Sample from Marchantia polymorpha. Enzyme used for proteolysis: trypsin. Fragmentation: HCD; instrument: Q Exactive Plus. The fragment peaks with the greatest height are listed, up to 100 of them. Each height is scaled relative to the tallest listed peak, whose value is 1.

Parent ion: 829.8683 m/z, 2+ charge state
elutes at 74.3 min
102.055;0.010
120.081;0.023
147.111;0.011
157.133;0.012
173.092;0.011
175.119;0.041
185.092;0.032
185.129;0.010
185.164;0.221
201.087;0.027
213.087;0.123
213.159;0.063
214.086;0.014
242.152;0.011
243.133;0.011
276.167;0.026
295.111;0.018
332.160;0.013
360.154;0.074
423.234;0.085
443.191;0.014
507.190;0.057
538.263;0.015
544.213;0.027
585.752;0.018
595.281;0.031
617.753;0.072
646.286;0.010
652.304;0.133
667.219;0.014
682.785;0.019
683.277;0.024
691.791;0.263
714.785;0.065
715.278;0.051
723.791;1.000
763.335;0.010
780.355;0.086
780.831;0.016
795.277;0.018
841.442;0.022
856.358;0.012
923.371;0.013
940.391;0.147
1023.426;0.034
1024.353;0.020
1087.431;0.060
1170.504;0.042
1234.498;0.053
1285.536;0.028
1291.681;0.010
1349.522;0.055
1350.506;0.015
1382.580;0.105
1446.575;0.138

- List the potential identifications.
  VIPDFM(ox)C(cam)QGGDFTR
Posterior probability: 99%
Close rivals: n/a

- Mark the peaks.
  {"F immonium": 120.08, "y1": 175.12, "internal PD-CO": 185.09, "a2": 185.16, "internal PD": 213.09, "b2": 213.16, "y2": 276.17, "internal FM(ox)": 295.11, "internal PDF": 360.15, "y3": 423.23, "internal PDFM(ox)": 507.19, "y4": 538.26, "y9²⁺": 544.21, "y10-CH4SO²⁺": 585.75, "y5": 595.28, "y10²⁺": 617.75, "y6": 652.30, "internal PDFM(ox)C(cam)": 667.22, "y12-CH4SO²⁺": 691.79, "y12-H2O²⁺": 714.79, "y12-NH3²⁺": 715.28, "y12²⁺": 723.79, "y7-NH3": 763.34, "y7": 780.36, "internal PDFM(ox)C(cam)Q": 795.28, "y8-NH3": 923.37, "y8": 940.39, "y9-CH4SO": 1023.43, "y9": 1087.43, "y10-CH4SO": 1170.50, "y10": 1234.50, "y11": 1349.52, "y12-CH4SO": 1382.58, "y12": 1446.58}

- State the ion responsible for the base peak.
  mz=723.791; ion=y12²⁺; description=the last 12 residues (PDFMCQGGDFTR), charge 2+